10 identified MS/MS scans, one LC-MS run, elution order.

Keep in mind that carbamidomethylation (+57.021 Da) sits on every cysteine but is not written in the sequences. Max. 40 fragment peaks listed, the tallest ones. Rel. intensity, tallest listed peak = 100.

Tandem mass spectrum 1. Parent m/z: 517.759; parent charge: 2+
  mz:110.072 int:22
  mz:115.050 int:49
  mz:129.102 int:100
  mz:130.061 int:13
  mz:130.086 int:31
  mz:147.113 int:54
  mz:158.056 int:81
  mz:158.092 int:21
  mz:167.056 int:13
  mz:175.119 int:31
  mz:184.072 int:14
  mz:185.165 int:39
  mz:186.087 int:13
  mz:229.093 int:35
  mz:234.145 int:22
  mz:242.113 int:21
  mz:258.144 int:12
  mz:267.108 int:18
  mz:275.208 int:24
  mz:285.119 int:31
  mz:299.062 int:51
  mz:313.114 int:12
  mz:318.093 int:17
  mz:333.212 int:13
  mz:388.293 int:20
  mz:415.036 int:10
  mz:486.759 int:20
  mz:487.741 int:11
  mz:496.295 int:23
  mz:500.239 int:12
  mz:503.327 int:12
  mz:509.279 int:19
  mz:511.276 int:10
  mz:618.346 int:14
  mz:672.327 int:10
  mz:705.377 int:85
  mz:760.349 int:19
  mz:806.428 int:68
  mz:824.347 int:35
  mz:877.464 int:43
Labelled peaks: 147.11: y(1) +K, 275.21: y(2) +K, 388.29: y(3) +I, 618.35: y(5) +DD, 705.38: y(6) +S, 806.43: y(7) +T, 877.46: y(8) +A, 158.06: b(1) +[+43.0058]-N, 229.09: b(2) +A, 129.10: y(1)-H2O, 130.09: y(1)-NH3, 313.11: b(3)-NH3, 130.06: a(1), 318.09: internal-SDD
Best match: [+43.0058]-NATSDDIKK (almost certain, 99%)
Elemental formula: C41H71N13O18
Calculated mass: 1033.5040 Da
Protein match: DnaJ homolog subfamily C member 5 (DNAJC5, Q9H3Z4)
Measured neutral mass: 1033.503 Da

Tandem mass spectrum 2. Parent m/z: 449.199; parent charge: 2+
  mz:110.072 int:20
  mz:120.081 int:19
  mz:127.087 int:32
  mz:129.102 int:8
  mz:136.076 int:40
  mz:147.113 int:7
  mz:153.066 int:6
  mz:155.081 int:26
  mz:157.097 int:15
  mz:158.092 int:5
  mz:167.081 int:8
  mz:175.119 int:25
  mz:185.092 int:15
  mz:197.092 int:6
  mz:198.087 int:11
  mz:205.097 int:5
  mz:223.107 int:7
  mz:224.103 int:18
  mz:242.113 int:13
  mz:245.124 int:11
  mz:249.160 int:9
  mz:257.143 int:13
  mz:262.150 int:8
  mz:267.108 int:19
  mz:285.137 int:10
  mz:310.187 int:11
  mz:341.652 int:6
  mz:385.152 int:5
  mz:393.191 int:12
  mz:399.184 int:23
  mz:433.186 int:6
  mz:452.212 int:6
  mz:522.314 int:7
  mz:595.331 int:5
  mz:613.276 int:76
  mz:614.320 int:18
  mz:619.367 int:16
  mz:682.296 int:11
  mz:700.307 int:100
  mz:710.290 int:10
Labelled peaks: 175.12: y(1) +R, 262.15: y(2) +S, 393.19: y(3) +M, 613.28: y(5) +YG, 700.31: y(6) +S, 399.18: y(7)++ +P, 198.09: b(2) +[+43.0058]-GP, 158.09: y(1)-NH3, 245.12: y(2)-NH3, 433.19: y(4)-NH3, 682.30: y(6)-H2O, 341.65: y(6)-H2O++, 267.11: b(3)-H2O, 157.10: internal-PS-CO, 167.08: internal-PS-H2O, 185.09: internal-PS, 136.08: Imm-Y
Best match: [+43.0058]-GPSYGMSR (almost certain, 99%)
Elemental formula: C36H56N12O13S
Calculated mass: 896.3811 Da
Protein match: Transgelin (TAGLN, Q01995)
Measured neutral mass: 896.383 Da

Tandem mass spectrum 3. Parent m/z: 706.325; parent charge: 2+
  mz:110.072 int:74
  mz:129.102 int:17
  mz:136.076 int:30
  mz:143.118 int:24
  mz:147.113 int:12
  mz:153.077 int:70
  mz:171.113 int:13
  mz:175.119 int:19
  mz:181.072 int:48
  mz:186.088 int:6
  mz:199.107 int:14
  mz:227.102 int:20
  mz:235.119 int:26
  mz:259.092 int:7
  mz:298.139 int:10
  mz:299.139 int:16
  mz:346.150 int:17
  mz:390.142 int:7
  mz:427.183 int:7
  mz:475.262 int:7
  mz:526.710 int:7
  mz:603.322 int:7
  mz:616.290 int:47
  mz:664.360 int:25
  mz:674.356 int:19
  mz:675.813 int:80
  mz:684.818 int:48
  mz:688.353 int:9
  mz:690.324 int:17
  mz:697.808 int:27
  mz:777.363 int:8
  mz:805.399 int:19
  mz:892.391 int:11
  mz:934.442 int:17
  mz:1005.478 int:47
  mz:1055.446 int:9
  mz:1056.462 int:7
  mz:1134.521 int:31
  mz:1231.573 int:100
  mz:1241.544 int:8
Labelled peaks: 175.12: y(1) +R, 475.26: y(4) +NSV, 603.32: y(5) +Q, 674.36: y(6) +A, 805.40: y(7) +M, 934.44: y(8) +E, 1005.48: y(9) +A, 1134.52: y(10) +E, 1231.57: y(11) +P, 616.29: y(11)++, 181.07: b(1) +[+43.0058]-H, 153.08: a(1), 697.81: precursor-NH3++, 199.11: internal-PE-CO, 227.10: internal-PE, 298.14: internal-PEA, 427.18: internal-PEAE, 110.07: Imm-H
Best match: [+43.0058]-HPEAEMAQNSVR (almost certain, 99%)
Elemental formula: C56H90N20O21S
Calculated mass: 1410.6310 Da
Protein match: Junction plakoglobin (JUP, P14923)
Measured neutral mass: 1410.635 Da

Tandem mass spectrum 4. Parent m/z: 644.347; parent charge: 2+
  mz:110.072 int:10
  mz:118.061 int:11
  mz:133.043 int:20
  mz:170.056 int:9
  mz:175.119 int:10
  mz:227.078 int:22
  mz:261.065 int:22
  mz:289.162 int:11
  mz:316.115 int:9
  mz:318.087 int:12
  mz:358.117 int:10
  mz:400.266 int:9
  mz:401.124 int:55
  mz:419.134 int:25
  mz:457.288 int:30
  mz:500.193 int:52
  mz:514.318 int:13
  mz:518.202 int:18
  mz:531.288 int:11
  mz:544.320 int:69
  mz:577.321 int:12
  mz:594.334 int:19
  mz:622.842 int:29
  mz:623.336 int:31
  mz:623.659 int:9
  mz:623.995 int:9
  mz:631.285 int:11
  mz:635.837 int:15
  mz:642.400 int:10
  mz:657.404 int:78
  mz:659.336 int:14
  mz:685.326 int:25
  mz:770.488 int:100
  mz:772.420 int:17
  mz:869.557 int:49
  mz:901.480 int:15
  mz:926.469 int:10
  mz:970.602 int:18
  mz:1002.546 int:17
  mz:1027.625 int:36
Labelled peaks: 400.27: y(3) +PRK, 457.29: y(4) +G, 544.32: y(5) +S, 657.40: y(6) +L, 770.49: y(7) +L, 869.56: y(8) +V, 970.60: y(9) +T, 1027.63: y(10) +G, 514.32: y(10)++, 594.33: y(11)++ +C, 261.07: b(2) +[+43.0058]-GC, 318.09: b(3) +G, 419.13: b(4) +T, 518.20: b(5) +V, 631.29: b(6) +L, 401.12: b(4)-H2O, 500.19: b(5)-H2O, 635.84: precursor-NH3++, 133.04: Imm-C(cam)
Best match: [+43.0058]-GCGTVLLSGPRK (almost certain, 99%)
Elemental formula: C53H94N18O17S
Calculated mass: 1286.6765 Da
Protein match: Large ribosomal subunit protein eL18 (RPL18, Q07020)
Measured neutral mass: 1286.679 Da

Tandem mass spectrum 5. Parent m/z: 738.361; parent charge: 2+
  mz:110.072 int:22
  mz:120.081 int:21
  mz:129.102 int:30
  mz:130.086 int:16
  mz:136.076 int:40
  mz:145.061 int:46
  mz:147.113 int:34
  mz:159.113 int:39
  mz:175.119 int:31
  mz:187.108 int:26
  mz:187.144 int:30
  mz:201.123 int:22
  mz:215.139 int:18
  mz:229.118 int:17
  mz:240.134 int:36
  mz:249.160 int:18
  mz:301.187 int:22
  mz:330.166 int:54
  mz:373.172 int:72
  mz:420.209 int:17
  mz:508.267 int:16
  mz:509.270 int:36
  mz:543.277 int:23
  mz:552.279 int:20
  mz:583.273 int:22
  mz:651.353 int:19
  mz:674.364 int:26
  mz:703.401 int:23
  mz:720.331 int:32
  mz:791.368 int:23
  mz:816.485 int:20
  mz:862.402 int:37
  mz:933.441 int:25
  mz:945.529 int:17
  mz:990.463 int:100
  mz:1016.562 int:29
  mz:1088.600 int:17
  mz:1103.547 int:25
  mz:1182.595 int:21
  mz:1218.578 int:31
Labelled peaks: 147.11: y(1) +K, 420.21: y(4) +TGD, 583.27: y(5) +Y, 720.33: y(6) +H, 791.37: y(7) +A, 862.40: y(8) +A, 933.44: y(9) +A, 990.46: y(10) +G, 1103.55: y(11) +L, 552.28: y(11)++, 1218.58: y(12) +D, 145.06: b(1) +[+43.0058]-T, 373.17: b(3) +ID, 543.28: b(5) +LG, 129.10: y(1)-H2O, 130.09: y(1)-NH3, 240.13: b(2)-H2O, 201.12: internal-ID-CO, 229.12: internal-ID, 110.07: Imm-H, 136.08: Imm-Y
Best match: [+43.0058]-TIDLGAAAHYTGDK (almost certain, 99%)
Elemental formula: C63H98N18O23
Calculated mass: 1474.7052 Da
Protein match: Clathrin interactor 1 (CLINT1, Q14677)
Measured neutral mass: 1474.707 Da

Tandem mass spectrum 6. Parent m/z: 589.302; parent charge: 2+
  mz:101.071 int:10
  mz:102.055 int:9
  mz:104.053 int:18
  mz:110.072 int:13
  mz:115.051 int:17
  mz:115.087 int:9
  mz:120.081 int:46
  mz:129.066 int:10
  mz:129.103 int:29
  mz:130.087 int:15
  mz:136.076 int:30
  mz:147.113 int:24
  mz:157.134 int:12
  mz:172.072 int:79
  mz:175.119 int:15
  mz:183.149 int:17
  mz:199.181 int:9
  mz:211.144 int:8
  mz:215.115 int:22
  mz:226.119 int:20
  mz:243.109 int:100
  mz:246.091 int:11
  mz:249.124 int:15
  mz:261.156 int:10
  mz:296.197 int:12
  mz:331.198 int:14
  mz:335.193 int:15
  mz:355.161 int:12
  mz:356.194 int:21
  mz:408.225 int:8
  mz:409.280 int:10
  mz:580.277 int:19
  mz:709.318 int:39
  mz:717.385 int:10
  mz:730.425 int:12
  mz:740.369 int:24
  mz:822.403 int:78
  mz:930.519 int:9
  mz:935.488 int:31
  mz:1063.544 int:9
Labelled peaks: 147.11: y(1) +K, 335.19: y(3) +ST, 580.28: y(5) +NM, 709.32: y(6) +E, 355.16: y(6)++, 822.40: y(7) +I, 935.49: y(8) +I, 1063.54: y(10) +GA, 115.05: b(1) +[+43.0058]-A, 172.07: b(2) +G, 243.11: b(3) +A, 356.19: b(4) +I, 129.10: y(1)-H2O, 130.09: y(1)-NH3, 215.12: a(3), 101.07: internal-GA-CO, 129.07: internal-GA, 246.09: internal-NM, 102.06: Imm-E, 104.05: Imm-M
Best match: [+43.0058]-AGAIIENMSTK (almost certain, 99%)
Elemental formula: C48H84N14O18S
Calculated mass: 1176.5809 Da
Protein match: Protein wntless homolog (WLS, Q5T9L3)
Measured neutral mass: 1176.589 Da

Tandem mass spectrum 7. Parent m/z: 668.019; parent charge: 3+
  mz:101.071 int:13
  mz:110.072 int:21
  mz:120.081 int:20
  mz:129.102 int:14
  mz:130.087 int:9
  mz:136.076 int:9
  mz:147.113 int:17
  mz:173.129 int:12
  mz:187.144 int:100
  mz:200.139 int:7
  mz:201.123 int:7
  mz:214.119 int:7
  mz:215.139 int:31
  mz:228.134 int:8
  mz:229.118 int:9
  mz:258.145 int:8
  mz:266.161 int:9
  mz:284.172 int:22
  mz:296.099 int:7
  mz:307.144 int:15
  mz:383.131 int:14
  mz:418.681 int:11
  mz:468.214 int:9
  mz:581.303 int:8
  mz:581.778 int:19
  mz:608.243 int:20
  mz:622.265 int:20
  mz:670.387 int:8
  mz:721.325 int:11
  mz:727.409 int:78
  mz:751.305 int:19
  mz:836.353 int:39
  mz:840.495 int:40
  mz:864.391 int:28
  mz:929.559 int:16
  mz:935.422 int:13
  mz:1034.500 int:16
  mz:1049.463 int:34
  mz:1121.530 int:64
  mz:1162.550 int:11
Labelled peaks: 147.11: y(1) +K, 284.17: y(2) +H, 670.39: y(6), 727.41: y(7) +G, 840.50: y(8) +L, 296.10: b(2) +[+43.0058]-DH, 383.13: b(3) +S, 608.24: b(5) +PQ, 721.33: b(6) +L, 836.35: b(7) +D, 418.68: b(7)++, 935.42: b(8) +V, 468.21: b(8)++, 1049.46: b(9) +N, 1162.55: b(10) +L, 581.78: b(10)++, 129.10: y(1)-H2O, 130.09: y(1)-NH3, 266.16: y(2)-H2O, 200.14: internal-NL-CO, 201.12: internal-LD-CO, 214.12: internal-VN, 228.13: internal-NL, 229.12: internal-LD, 258.15: internal-LGS, 101.07: Imm-Q, 110.07: Imm-H
Best match: [+43.0058]-DHSPQLDVNLLGSSVIHK (almost certain, 99%)
Elemental formula: C86H140N26O29
Calculated mass: 2001.0280 Da
Protein match: Actin filament-associated protein 1-like 2 (AFAP1L2, Q8N4X5)
Measured neutral mass: 2001.035 Da

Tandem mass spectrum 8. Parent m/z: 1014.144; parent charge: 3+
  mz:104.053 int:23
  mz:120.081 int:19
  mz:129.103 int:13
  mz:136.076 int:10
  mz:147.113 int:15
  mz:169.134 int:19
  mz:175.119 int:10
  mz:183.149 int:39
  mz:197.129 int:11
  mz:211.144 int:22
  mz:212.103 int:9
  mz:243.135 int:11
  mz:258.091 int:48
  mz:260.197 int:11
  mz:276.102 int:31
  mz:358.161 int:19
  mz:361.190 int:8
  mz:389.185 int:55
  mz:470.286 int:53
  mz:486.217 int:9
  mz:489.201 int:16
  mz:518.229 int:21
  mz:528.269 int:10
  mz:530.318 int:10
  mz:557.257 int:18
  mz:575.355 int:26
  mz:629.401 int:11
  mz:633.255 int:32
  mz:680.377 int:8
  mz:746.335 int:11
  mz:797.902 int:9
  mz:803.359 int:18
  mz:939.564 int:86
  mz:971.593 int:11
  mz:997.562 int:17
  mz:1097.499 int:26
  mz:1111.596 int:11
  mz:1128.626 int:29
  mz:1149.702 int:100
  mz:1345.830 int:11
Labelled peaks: 147.11: y(1) +K, 260.20: y(2) +L, 629.40: y(6), 939.56: y(9) +PNV, 470.29: y(9)++, 1149.70: y(11) +PL, 575.36: y(11)++, 1345.83: y(13) +PV, 276.10: b(2) +[+43.0058]-TM, 389.19: b(3) +L, 518.23: b(4) +E, 633.26: b(5) +D, 746.34: b(6) +L, 803.36: b(7) +G, 129.10: y(1)-H2O, 258.09: b(2)-H2O, 361.19: a(3), 169.13: internal-PV-CO, 183.15: internal-PL-CO, 197.13: internal-PV, 211.14: internal-PL, 212.10: internal-PN, 243.14: internal-LE, 358.16: internal-LED, 489.20: internal-MLED, 104.05: Imm-M
Best match: [+43.0058]-TMLEDLGMDDEGDDDPVPLPNVNAAILK (highly likely, 90%)
Elemental formula: C128H206N32O49S2
Calculated mass: 3039.4053 Da
Protein match: S-phase kinase-associated protein 1 (SKP1, P63208)
Measured neutral mass: 3039.410 Da

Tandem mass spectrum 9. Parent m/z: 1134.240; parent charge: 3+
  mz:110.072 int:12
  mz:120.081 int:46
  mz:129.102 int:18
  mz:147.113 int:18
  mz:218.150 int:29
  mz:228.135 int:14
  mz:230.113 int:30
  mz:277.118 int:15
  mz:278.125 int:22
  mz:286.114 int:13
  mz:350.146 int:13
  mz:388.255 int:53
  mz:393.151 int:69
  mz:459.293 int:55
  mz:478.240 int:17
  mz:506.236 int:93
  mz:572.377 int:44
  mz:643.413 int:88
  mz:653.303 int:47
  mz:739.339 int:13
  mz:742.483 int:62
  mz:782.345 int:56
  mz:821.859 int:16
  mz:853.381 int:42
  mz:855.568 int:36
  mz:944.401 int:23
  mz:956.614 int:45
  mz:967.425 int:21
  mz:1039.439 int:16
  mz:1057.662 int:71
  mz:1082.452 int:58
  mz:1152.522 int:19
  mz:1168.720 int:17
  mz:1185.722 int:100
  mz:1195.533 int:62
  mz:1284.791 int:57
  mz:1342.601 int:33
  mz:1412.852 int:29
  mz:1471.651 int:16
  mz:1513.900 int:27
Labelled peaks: 147.11: y(1) +K, 218.15: y(2) +A, 388.26: y(4) +GL, 459.29: y(5) +A, 572.38: y(6) +L, 643.41: y(7) +A, 742.48: y(8) +V, 855.57: y(9) +L, 956.61: y(10) +T, 1057.66: y(11) +T, 1185.72: y(12) +Q, 1284.79: y(13) +V, 1412.85: y(14) +Q, 1513.90: y(15) +T, 278.13: b(2) +[+43.0058]-PH, 393.15: b(3) +D, 506.24: b(4) +I, 653.30: b(5) +F, 782.35: b(6) +E, 853.38: b(7) +A, 967.43: b(8) +N, 1082.45: b(9) +D, 1195.53: b(10) +L, 1342.60: b(11) +F, 1471.65: b(12) +E, 821.86: b(14)++ +NG, 944.40: b(16)++ +NM, 129.10: y(1)-H2O, 478.24: a(4), 228.14: internal-QV, 230.11: internal-TQ, 277.12: internal-FE, 286.11: internal-NGN, 110.07: Imm-H, 120.08: Imm-F
Best match: [+43.0058]-PHDIFEANDLFENGNMTQVQTTLVALAGLAK (almost certain, 99%)
Elemental formula: C149H234N40O49S
Calculated mass: 3399.6769 Da
Protein match: Calponin-3 (CNN3, Q15417)
Measured neutral mass: 3399.698 Da

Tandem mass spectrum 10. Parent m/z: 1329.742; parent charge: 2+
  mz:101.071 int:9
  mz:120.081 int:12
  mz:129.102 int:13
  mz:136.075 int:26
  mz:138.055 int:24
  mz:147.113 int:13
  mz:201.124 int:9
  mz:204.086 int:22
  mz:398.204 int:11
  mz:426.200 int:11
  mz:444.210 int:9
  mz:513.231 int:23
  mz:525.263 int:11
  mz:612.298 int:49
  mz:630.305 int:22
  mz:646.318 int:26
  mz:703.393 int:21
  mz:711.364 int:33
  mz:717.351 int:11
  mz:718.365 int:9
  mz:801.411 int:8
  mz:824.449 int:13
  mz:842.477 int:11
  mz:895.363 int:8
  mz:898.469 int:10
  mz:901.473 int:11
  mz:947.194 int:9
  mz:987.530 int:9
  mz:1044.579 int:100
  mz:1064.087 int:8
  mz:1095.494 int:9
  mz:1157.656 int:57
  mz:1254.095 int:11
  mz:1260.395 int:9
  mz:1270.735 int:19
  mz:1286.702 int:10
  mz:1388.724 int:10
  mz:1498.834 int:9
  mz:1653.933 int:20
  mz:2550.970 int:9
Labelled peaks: 147.11: y(1) +K, 703.39: y(6), 1044.58: y(9) +PLM, 1157.66: y(10) +L, 1270.74: y(11) +I, 1653.93: y(15), 630.31: b(7), 842.48: b(9) +VL, 1388.72: b(14), 129.10: y(1)-H2O, 398.20: b(5)-H2O, 513.23: b(6)-H2O, 612.30: b(7)-H2O, 711.36: b(8)-H2O, 824.45: b(9)-H2O, 987.53: b(10)-H2O, 101.07: Imm-Q, 136.08: Imm-Y
Best match: SVSAADVVLYGVNLILPLMSQDLLK (highly likely, 90%)
Elemental formula: C121H204N28O36S
Calculated mass: 2657.4714 Da
Protein match: Exportin-4 (XPO4, Q9C0E2)
Measured neutral mass: 2657.469 Da

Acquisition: Sample species: Homo sapiens. Conditions of this sample: material: cell line; strain: KURAMOCHI. Cleavage enzyme: trypsin. Frag. method: HCD.